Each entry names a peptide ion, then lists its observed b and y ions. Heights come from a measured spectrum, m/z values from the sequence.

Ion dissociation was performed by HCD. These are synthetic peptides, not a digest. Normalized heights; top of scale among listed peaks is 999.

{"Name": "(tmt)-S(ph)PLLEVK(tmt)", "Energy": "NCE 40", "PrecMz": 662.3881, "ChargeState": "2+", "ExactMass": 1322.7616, "peak_list": [[376.28, 779, "y1"], [397.17, 999, "b1"], [464.31, 30, "y6(2+)"], [475.34, 639, "y2"], [604.39, 669, "y3"], [607.31, 90, "b3"], [717.47, 380, "y4"], [720.39, 70, "b4"], [830.55, 110, "y5"], [849.43, 60, "b5"], [927.61, 769, "y6"], [948.50, 20, "b6"]]}

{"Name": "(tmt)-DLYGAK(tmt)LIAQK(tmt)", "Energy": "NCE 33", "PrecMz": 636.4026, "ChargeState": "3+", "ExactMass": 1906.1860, "peak_list": [[345.20, 519, "b1"], [376.28, 290, "y1"], [458.28, 300, "b2"], [504.33, 310, "y2"], [553.83, 659, "b6(2+)"], [575.37, 899, "y3"], [579.90, 210, "y6(2+)"], [610.38, 999, "b7(2+)"], [621.34, 220, "b3"], [643.93, 519, "y8(2+)"], [666.92, 969, "b8(2+)"], [678.37, 80, "b4"], [688.46, 460, "y4"], [702.44, 380, "b9(2+)"], [725.46, 390, "y9(2+)"], [749.40, 100, "b5"], [766.47, 230, "b10(2+)"], [782.01, 470, "y10(2+)"], [801.54, 230, "y5"]]}

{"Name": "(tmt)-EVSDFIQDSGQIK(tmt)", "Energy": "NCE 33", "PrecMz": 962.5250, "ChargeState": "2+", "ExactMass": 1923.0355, "peak_list": [[359.21, 410, "b1"], [376.28, 599, "y1"], [458.28, 220, "b2"], [489.36, 120, "y2"], [660.34, 999, "b4"], [674.44, 100, "y4"], [761.47, 799, "y5"], [807.41, 430, "b5"], [876.50, 310, "y6"], [920.49, 310, "b6"], [1004.56, 290, "y7"], [1048.55, 270, "b7"], [1117.64, 80, "y8"], [1163.58, 430, "b8"], [1264.71, 300, "y9"], [1379.74, 70, "y10"], [1466.77, 90, "y11"]]}

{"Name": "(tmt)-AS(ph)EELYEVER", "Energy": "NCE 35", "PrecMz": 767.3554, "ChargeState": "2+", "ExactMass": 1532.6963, "peak_list": [[175.12, 999, "y1"], [301.21, 400, "b1"], [304.16, 120, "y2"], [403.23, 440, "y3"], [468.21, 50, "b2"], [532.27, 100, "y4"], [597.25, 40, "b3"], [695.34, 150, "y5"], [726.29, 140, "b4"], [808.42, 220, "y6"], [839.37, 140, "b5"], [937.46, 150, "y7"], [1002.44, 50, "b6"], [1066.51, 170, "y8"], [1131.48, 60, "b7"], [1230.55, 10, "b8"], [1359.59, 10, "b9"]]}

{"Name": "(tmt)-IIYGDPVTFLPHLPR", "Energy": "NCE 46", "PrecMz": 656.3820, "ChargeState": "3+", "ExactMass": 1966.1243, "peak_list": [[175.12, 110, "y1"], [261.66, 80, "y4(2+)"], [272.17, 230, "y2"], [310.19, 40, "y5(2+)"], [343.25, 390, "b1"], [385.26, 110, "y3"], [456.34, 400, "b2"], [522.31, 90, "y4"], [619.37, 440, "y5"], [676.42, 160, "b4"], [732.45, 60, "y6"], [791.45, 999, "b5"], [879.52, 70, "y7"], [888.50, 30, "b6"], [980.57, 110, "y8"], [987.57, 30, "b7"], [1079.64, 20, "y9"]]}